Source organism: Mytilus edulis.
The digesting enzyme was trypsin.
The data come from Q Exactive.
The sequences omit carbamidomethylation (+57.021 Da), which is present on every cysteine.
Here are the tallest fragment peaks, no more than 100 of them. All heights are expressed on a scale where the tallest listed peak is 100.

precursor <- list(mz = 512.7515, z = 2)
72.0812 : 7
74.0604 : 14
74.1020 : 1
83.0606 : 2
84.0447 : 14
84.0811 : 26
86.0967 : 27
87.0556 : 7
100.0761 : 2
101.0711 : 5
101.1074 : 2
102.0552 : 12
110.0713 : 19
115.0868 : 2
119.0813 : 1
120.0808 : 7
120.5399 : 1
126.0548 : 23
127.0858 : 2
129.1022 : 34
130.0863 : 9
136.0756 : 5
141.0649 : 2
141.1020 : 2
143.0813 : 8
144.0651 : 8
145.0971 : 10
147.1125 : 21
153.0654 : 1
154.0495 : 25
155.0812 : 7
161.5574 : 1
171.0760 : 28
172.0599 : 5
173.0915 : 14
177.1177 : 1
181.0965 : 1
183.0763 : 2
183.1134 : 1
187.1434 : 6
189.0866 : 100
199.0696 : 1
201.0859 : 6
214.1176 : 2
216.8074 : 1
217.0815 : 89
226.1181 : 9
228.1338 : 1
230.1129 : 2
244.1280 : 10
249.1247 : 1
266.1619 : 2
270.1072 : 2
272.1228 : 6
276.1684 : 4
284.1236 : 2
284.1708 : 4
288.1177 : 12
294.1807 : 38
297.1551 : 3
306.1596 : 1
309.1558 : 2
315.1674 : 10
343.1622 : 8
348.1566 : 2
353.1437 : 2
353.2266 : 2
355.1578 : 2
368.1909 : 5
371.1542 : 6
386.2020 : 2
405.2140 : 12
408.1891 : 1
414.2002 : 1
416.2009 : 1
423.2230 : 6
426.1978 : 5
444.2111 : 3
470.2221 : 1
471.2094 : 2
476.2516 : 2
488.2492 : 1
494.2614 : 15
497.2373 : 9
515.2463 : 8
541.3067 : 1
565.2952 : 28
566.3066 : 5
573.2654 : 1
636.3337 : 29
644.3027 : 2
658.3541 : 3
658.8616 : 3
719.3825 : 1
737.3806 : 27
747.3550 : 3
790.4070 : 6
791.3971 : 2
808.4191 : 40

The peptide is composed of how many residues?
It contains 10 residues.

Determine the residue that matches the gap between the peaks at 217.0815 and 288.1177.
Subtraction gives 71.0362, which matches the residue mass of alanine (A) (71.0371).

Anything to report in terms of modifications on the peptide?
None.

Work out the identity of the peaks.
147.1125 y1 +K | 294.1807 y2 +F | 423.2230 y3 +E | 494.2614 y4 +A | 565.2952 y5 +A | 636.3337 y6 +A | 737.3806 y7 +T | 808.4191 y8 +A | 217.0815 b2 +SE | 288.1177 b3 +A | 129.1022 y1-H2O | 130.0863 y1-NH3 | 276.1684 y2-H2O | 405.2140 y3-H2O | 476.2516 y4-H2O | 790.4070 y8-H2O | 791.3971 y8-NH3 | 199.0696 b2-H2O | 270.1072 b3-H2O | 371.1542 b4-H2O | 189.0866 a2 | 115.0868 int AA-CO | 143.0813 int AA | 145.0971 int AT-CO | 155.0812 int AT-H2O | 173.0915 int AT | 183.0763 int EA-H2O | 201.0859 int EA | 214.1176 int AAA | 226.1181 int ATA-H2O | 244.1280 int ATA | 272.1228 int AAE | 315.1674 int ATAA | 343.1622 int AAAE | 348.1566 int AEF | 74.0604 imm T | 84.0447 imm E-H2O | 84.0811 imm K-NH3 | 101.1074 imm K | 102.0552 imm E | 120.0808 imm F

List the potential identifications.
1) SEATAAAEFK (prob. 0.99)

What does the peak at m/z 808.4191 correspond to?
It is y8 at m/z 808.4191: the last 8 residues (ATAAAEFK), charge 1+.

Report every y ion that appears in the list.
y1, y2, y3, y4, y5, y6, y7 and y8.